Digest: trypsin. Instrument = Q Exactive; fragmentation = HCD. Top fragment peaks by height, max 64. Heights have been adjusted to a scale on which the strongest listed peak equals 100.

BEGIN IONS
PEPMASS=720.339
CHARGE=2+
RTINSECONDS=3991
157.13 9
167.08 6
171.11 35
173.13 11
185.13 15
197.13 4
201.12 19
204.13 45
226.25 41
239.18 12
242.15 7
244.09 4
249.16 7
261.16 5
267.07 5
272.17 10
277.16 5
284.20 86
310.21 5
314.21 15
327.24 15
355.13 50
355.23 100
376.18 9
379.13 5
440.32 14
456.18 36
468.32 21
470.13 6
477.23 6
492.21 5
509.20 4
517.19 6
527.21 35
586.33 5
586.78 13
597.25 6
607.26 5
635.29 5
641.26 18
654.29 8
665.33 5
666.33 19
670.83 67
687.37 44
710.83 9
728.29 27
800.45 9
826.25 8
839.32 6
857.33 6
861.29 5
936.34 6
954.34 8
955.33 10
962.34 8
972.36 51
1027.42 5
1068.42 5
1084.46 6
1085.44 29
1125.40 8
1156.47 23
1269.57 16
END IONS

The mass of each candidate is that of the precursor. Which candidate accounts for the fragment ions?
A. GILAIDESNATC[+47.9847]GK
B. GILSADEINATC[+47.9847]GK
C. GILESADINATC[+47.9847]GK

Answer: A (GILAIDESNATC[+47.9847]GK).

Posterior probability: 90%
Assignments: 355.23 [b4]; 284.20 [b3]; 972.36 [y9]; 355.13 [y3]; 204.13 [y2]; 456.18 [y4]; 527.21 [y5]; 171.11 [b2]; 1085.44 [y10]; 728.29 [y7]; 1156.47 [y11]; 468.32 [b5]; 641.26 [y6]; 1269.57 [y12]; 327.24 [a4]; 185.13 [internal LA]; 440.32 [a5]; 955.33 [y9-NH3]; 157.13 [internal LA-CO]; 954.34 [y9-H2O]; 839.32 [y8-H2O]; 857.33 [y8]; 1068.42 [y10-NH3]; 509.20 [y5-H2O]